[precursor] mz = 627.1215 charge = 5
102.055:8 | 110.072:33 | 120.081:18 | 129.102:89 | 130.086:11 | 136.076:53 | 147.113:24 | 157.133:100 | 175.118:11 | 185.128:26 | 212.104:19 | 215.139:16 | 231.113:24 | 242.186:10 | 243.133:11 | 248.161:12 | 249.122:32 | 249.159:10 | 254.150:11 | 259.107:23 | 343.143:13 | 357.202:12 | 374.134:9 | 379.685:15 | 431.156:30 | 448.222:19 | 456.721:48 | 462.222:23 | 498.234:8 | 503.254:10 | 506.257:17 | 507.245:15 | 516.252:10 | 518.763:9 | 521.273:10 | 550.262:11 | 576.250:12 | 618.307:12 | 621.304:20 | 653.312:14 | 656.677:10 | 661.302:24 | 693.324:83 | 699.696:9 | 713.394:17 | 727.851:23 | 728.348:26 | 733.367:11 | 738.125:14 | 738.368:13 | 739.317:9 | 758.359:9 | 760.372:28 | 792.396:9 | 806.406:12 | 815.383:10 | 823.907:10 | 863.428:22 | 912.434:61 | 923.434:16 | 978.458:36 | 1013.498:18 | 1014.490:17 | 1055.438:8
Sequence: ALSDHHVYLEGTLLKPNMVTPGHAC[Propionamide]TQK, probability 0.40
Precursor neutral mass: 3130.571 Da
Marked peaks: immonium E = 102.055; immonium H = 110.072; y(1)-H2O = 129.102; y(1)-NH3 = 130.086; immonium Y = 136.076; y(1) = 147.113; a(2) = 157.133; b(2) = 185.128; int PN = 212.104; int TL = 215.139; int LK = 242.186; int LE = 243.133; b(3)-H2O = 254.150; int PNM = 343.143; y(6)++ = 379.685; y(8)++ = 456.721; b(8)++ = 462.222; y(9)-H2O++ = 498.234; y(9)++ = 507.245; b(9)++ = 518.763; y(4) = 550.262; y(5) = 621.304; b(12)-H2O++ = 653.312; b(6) = 661.302; y(13)++ = 727.851; y(13)++ 13C = 728.348; y(6) = 758.359; b(7) = 760.372; y(7) = 815.383; y(8) = 912.434; b(8) = 923.434

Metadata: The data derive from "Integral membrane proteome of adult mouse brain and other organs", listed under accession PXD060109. Species: Mus musculus. Recorded for this sample: genotype: wild type; material: skeletal muscle; extract: integral membrane fraction (carbonate-extracted); time: adult. enzyme=trypsin.